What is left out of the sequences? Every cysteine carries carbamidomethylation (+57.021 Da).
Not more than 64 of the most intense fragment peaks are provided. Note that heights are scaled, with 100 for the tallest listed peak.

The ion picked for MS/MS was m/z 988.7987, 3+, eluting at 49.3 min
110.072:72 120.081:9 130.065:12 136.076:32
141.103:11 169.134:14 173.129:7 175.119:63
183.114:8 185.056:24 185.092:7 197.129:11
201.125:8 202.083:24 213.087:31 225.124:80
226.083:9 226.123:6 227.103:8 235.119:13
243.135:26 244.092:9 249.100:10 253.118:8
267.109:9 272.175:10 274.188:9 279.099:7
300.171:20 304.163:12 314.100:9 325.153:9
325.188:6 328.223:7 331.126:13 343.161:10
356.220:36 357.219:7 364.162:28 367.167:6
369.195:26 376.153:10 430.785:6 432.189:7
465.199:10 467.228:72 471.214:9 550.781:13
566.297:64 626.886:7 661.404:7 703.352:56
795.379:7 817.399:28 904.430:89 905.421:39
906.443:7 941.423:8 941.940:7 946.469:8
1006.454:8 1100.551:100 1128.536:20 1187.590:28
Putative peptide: (+42.01)-LICSISNEVPEHPCVSPVSNHVYER
P(correct): 0.90
Runners-up: none
Modifications: acetylation on the N-terminus
Elemental formula: C127H198N36O42S2
Theoretical neutral mass: 2963.3906 Da
Error: -5.5 ppm
Protein: Pre-mRNA-processing factor 19 (PRPF19, Q9UMS4)
Organism: Homo sapiens
Labelled peaks: imm. H at 110.072; imm. Y at 136.076; int. VP-CO at 169.134; int. SI-CO at 173.129; y1 at 175.119; int. SI-H2O at 183.114; int. SP at 185.092; int. VP at 197.129; int. SI at 201.125; int. SN at 202.083; int. NE-H2O at 226.083; int. PE at 227.103; int. HP at 235.119; int. NE at 244.092; int. EH-H2O at 249.100; int. EH at 267.109; y2 at 304.163; int. NEV-H2O at 325.153; int. SNE at 331.126; int. NEV at 343.161; int. PEH at 364.162; y3 at 467.228; y9++ at 550.781; y4 at 566.297; y5 at 703.352; y6 at 817.399; y7 at 904.430; y15++ at 905.421; y9 at 1100.551; y10 at 1187.590

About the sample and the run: The sample was prepared from Homo sapiens. Fragmentation technique: HCD.